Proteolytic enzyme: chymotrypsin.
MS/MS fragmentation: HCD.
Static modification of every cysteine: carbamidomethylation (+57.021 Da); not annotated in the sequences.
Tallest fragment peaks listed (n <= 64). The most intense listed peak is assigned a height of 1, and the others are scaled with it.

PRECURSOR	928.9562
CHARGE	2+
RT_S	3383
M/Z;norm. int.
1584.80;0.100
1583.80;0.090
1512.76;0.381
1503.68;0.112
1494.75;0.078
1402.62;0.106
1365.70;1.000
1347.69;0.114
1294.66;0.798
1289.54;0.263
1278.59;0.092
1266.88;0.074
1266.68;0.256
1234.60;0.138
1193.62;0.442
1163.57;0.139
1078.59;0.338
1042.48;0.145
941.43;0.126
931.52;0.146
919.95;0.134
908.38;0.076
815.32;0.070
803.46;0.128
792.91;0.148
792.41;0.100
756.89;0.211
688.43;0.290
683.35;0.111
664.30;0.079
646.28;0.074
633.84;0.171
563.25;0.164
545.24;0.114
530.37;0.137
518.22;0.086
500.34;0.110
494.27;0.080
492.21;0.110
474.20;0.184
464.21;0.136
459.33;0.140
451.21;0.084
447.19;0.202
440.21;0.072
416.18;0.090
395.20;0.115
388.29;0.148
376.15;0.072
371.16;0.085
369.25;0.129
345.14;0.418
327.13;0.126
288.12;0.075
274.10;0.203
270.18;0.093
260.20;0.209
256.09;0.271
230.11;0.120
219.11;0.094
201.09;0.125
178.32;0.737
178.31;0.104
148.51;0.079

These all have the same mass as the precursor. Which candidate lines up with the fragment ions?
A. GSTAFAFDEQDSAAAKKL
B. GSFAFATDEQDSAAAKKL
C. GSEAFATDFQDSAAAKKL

The answer is GSEAFATDFQDSAAAKKL, option C.

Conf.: 0.99
Peaks accounted for: 260.20 y(2); 388.29 y(3); 459.33 y(4); 530.37 y(5); 688.43 y(7); 803.46 y(8); 931.52 y(9); 1078.59 y(10); 1193.62 y(11); 1294.66 y(12); 1365.70 y(13); 683.35 y(13) 2+; 1512.76 y(14); 756.89 y(14) 2+; 1583.80 y(15); 792.41 y(15) 2+; 274.10 b(3); 345.14 b(4); 492.21 b(5); 563.25 b(6); 664.30 b(7); 1347.69 y(13)-H2O; 1494.75 y(14)-H2O; 256.09 b(3)-H2O; 327.13 b(4)-H2O; 474.20 b(5)-H2O; 545.24 b(6)-H2O; 646.28 b(7)-H2O; 908.38 b(9)-H2O; 464.21 a(5); 919.95 p-H2O 2+; 201.09 int(EA); 219.11 int(AF); 230.11 int(SAA); 288.12 int(SEA); 792.91 y(15) 2+ 13C; 1584.80 y(15) 13C